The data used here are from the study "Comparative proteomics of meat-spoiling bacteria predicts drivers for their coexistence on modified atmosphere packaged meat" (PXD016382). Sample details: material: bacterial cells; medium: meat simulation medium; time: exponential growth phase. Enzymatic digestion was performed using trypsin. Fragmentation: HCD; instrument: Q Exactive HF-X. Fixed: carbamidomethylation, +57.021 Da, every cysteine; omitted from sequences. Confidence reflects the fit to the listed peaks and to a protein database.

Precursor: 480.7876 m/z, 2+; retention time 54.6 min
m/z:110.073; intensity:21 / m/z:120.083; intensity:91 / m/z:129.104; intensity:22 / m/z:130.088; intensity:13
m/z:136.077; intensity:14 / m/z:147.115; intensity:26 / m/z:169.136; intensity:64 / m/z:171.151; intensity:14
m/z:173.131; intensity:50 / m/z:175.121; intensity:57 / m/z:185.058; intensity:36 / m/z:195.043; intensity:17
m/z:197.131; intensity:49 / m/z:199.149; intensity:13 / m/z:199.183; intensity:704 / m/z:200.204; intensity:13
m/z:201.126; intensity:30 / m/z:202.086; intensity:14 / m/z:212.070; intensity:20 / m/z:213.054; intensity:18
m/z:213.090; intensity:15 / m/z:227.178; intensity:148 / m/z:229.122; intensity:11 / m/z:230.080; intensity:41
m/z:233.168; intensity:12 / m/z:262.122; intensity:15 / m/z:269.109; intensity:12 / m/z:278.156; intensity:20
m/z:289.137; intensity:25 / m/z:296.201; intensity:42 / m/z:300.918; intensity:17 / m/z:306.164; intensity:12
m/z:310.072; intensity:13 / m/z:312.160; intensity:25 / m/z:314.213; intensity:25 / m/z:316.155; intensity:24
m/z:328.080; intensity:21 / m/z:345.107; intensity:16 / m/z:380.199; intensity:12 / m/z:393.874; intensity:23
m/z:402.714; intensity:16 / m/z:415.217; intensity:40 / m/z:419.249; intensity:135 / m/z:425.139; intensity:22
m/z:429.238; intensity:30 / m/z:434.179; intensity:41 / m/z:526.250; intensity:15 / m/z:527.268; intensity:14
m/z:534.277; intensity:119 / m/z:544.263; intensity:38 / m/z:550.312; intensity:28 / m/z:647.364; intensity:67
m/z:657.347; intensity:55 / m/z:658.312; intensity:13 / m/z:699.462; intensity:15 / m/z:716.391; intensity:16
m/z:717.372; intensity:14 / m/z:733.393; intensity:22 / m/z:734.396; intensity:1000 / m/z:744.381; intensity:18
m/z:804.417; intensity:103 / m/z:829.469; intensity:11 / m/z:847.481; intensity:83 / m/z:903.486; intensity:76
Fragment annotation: 175.121 y(1) +R | 306.164 y(2) +M | 419.249 y(3) +L | 534.277 y(4) +D | 647.364 y(5) +I | 734.396 y(6) +S | 847.481 y(7) +I | 227.178 b(2) +LI | 314.213 b(3) +S | 289.137 y(2)-NH3 | 716.391 y(6)-H2O | 717.372 y(6)-NH3 | 829.469 y(7)-H2O | 296.201 b(3)-H2O | 199.183 a(2) | 173.131 internal IS-CO | 201.126 internal IS | 229.122 internal ID | 316.155 internal SID | 429.238 internal ISID
Sequences that fit:
#1 LISIDLMR: confident
PTMs: none
Formula: C42H77N11O12S
Error: +13.8 ppm
Bond coverage: 7 of 7
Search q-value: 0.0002